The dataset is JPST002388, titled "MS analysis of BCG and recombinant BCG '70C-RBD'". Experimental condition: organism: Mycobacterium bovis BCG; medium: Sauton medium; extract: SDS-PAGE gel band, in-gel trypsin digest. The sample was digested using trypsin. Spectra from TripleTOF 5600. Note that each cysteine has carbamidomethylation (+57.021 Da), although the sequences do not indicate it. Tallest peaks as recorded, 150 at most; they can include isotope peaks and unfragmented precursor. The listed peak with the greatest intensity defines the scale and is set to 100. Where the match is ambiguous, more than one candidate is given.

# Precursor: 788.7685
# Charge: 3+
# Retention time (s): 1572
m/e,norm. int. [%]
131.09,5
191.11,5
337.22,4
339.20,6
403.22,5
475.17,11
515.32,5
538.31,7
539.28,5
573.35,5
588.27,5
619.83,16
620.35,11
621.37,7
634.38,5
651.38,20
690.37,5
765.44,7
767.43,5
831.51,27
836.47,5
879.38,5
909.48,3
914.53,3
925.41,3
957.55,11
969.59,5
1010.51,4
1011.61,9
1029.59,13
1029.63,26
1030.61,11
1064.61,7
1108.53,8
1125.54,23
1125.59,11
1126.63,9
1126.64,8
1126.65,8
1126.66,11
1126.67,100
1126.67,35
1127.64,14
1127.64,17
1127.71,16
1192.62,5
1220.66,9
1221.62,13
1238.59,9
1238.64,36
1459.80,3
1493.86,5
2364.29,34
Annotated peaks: 339.20: b3, 515.32: y9 2+, 621.37: y5, 651.38: b6, 765.44: b7, 831.51: y7, 909.48: b9, 914.53: y8-H2O, 1010.51: b10, 1011.61: y9-H2O, 1029.59: y9, 1108.53: b11-NH3, 1125.54: b11, 1126.67: y10, 1221.62: b12-NH3, 1238.64: b12, 2364.29: parent
Proposed sequence: PQIQALNSGTDLPPTPISVIFR (fairly confident)
Elemental formula: C107H174N28O32
Calculated mass: 2363.2849 Da
Precursor mass error: -0.5 ppm
Intensity explained: 49%
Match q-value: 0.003
Measured neutral mass: 2363.284 Da
Peptide ends: one end was not made by the enzyme